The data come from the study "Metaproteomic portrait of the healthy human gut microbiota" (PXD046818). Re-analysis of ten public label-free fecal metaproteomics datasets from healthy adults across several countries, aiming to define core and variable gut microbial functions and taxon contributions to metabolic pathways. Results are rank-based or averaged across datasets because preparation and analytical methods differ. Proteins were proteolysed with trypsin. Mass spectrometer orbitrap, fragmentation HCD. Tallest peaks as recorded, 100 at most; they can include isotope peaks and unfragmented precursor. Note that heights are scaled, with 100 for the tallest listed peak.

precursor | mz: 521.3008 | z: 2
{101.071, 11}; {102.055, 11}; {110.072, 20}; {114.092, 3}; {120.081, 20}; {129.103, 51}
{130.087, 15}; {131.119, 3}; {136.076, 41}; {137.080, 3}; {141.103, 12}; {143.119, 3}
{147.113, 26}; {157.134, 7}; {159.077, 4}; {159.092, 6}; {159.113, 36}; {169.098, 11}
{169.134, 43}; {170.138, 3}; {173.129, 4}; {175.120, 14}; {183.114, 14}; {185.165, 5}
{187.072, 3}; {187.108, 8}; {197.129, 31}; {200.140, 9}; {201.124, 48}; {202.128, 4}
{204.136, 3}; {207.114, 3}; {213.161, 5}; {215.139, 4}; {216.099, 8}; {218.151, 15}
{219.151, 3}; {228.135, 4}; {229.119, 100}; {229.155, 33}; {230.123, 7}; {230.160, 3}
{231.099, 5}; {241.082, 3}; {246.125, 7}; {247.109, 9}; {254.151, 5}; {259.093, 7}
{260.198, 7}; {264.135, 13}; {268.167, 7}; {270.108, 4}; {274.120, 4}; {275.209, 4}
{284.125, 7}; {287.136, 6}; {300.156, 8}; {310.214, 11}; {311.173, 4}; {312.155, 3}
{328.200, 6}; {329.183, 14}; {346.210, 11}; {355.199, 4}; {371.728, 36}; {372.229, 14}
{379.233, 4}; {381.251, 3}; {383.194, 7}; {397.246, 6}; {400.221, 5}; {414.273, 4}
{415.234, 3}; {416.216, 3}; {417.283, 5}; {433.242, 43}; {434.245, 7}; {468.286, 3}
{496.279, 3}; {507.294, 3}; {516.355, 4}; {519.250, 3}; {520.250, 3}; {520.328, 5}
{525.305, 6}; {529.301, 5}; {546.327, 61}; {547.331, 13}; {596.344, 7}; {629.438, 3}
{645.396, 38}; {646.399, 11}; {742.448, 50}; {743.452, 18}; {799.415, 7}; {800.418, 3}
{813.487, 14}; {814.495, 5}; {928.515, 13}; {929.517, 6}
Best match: LDAPVLSQAK, 99%
Modifications: none; Chemical formula: C46H80N12O15; Precursor error: +0.4 ppm; Neutral mass: 1040.587 Da; Specificity: one end was not made by the enzyme; Order not fixed by the main ion series: none
Fragment assignments: 147.11 = y1, 218.15 = y2, 346.21 = y3, 433.24 = y4, 546.33 = y5, 645.40 = y6, 742.45 = y7, 371.73 = y7(2+), 813.49 = y8, 928.52 = y9, 229.12 = b2, 300.16 = b3, 496.28 = b5, 129.10 = y1-H2O, 130.09 = y1-NH3, 200.14 = y2-H2O, 328.20 = y3-H2O, 329.18 = y3-NH3, 415.23 = y4-H2O, 416.22 = y4-NH3, 529.30 = y5-NH3, 201.12 = a2, 468.29 = a5, 141.10 = int. AP-CO, 159.08 = int. DA-CO, 169.10 = int. AP, 169.13 = int. PV-CO, 185.17 = int. VL-CO, 187.07 = int. DA, 197.13 = int. PV, 213.16 = int. VL, 216.10 = int. SQ, 268.17 = int. APV, 284.13 = int. DAP, 287.14 = int. SQA, 310.21 = int. PVL, 381.25 = int. APVL, 383.19 = int. DAPV, 397.25 = int. PVLS, 400.22 = int. LSQA, 525.31 = int. PVLSQ, 596.34 = int. PVLSQA, 101.07 = immonium Q, 170.14 = int. PV-CO iso1, 202.13 = a2 iso1, 230.12 = b2 iso1, 372.23 = y7(2+) iso1, 434.25 = y4 iso1, 547.33 = y5 iso1, 646.40 = y6 iso1, 743.45 = y7 iso1, 814.50 = y8 iso1, 929.52 = y9 iso1